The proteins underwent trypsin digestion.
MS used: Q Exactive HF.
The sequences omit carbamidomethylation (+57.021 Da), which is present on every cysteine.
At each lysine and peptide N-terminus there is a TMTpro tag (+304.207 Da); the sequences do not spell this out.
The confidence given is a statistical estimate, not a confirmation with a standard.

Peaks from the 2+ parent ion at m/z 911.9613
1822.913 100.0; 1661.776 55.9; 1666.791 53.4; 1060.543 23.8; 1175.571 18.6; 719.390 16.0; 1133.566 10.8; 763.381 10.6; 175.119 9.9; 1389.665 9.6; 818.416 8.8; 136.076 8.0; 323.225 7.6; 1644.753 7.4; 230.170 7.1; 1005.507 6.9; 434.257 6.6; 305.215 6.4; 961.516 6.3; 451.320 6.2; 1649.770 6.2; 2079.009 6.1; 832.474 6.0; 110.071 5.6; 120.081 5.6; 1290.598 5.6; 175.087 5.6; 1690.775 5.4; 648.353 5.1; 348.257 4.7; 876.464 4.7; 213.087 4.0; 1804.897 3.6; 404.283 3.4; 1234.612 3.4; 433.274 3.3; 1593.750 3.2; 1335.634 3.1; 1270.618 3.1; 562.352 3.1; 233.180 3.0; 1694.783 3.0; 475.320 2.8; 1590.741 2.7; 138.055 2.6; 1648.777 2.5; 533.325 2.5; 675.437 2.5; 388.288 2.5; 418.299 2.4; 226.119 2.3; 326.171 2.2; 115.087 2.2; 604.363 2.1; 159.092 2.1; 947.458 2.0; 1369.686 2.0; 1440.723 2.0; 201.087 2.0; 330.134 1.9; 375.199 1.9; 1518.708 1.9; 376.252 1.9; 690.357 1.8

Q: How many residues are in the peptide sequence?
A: Its length is 12 residues.

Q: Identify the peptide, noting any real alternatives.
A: EVDDLEQW[+15.9949]IAER
Assignment confidence: 0.90

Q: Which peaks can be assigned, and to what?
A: 175.12 -> y1; 375.20 -> y3; 690.36 -> y5; 818.42 -> y6; 947.46 -> y7; 1060.54 -> y8; 1175.57 -> y9; 1290.60 -> y10; 1389.67 -> y11; 434.26 -> b1; 533.33 -> b2; 648.35 -> b3; 763.38 -> b4; 876.46 -> b5; 1005.51 -> b6; 1133.57 -> b7; 1335.63 -> b8; 1822.91 -> prec; 159.09 -> W immonium; 305.22 -> intact tag

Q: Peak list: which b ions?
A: b1, b2, b3, b4, b5, b6, b7 and b8.

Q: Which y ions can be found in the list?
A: y1, y3, y5, y6, y7, y8, y9, y10 and y11.

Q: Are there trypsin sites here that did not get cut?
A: The peptide contains none.